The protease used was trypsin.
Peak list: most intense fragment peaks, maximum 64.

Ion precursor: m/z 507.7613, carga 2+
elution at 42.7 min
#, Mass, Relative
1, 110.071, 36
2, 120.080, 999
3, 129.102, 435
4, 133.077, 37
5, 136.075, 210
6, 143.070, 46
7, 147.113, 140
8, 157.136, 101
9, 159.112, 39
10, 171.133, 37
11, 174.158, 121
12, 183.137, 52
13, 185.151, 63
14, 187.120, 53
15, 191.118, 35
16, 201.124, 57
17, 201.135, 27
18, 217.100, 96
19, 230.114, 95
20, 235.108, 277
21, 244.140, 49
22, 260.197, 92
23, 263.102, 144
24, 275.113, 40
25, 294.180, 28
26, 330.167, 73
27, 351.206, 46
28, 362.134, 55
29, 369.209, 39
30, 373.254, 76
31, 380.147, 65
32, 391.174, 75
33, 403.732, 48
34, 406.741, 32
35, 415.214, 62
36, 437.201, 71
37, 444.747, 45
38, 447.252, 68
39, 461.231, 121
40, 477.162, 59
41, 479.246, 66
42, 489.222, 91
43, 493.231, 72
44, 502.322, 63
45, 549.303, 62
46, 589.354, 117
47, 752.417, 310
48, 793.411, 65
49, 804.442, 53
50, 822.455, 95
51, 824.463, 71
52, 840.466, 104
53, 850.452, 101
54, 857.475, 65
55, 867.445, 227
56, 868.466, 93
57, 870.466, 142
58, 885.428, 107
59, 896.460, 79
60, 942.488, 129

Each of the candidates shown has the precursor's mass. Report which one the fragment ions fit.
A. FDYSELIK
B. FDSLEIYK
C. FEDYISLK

Answer A: FDYSELIK.

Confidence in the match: confident
Matched peaks: 120.080 [Imm-F] | 129.102 [y1-H2O+] | 752.417 [y6+] | 235.108 [a2+] | 867.445 [y7+] | 136.075 [Imm-Y] | 263.102 [b2+] | 147.113 [y1+] | 589.354 [y5+] | 260.197 [y2+] | 330.167 [internal-SEL] | 493.231 [internal-YSEL] | 380.147 [internal-YSE] | 502.322 [y4+] | 362.134 [internal-YSE-H2O]